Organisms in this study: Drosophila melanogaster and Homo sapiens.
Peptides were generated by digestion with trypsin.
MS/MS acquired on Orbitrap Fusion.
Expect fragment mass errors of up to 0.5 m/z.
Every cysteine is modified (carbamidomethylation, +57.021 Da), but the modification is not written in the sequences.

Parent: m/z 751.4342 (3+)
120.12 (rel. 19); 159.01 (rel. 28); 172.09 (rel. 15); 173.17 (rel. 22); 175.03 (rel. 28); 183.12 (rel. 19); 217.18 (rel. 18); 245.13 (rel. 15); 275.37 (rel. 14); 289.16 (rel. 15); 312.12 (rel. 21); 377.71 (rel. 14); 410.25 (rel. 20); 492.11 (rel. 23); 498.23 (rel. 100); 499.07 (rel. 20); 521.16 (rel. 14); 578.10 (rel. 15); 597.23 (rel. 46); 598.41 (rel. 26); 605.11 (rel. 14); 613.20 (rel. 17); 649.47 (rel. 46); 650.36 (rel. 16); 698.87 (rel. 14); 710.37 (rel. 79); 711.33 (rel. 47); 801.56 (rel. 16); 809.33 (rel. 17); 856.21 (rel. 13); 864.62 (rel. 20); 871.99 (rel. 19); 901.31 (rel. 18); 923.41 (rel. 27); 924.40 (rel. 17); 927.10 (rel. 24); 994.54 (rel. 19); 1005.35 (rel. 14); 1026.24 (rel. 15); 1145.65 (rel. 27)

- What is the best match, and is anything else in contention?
  MLPGVGVFGTGEIANVLVPLLR
Assignment confidence: confident

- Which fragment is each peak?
  498.23 [y4 or b5], 710.37 [y6], 711.33 [y6 isotope], 597.23 [y5], 175.03 [y1], 1145.65 [b12], 923.41 [y8], 120.12 [imm(F)], 994.54 [y9], 217.18 [a2], 809.33 [y7], 924.40 [y8 isotope], 245.13 [b2]

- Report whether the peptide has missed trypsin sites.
  Zero missed sites.

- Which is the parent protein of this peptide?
  BcDNA.GH03377 (Dmel\CG17712, Q9Y153, Drosophila melanogaster), residues 1 to 22.

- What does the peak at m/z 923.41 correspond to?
  The peak at m/z 923.41 is y8: the last 8 residues (NVLVPLLR), charge 1+.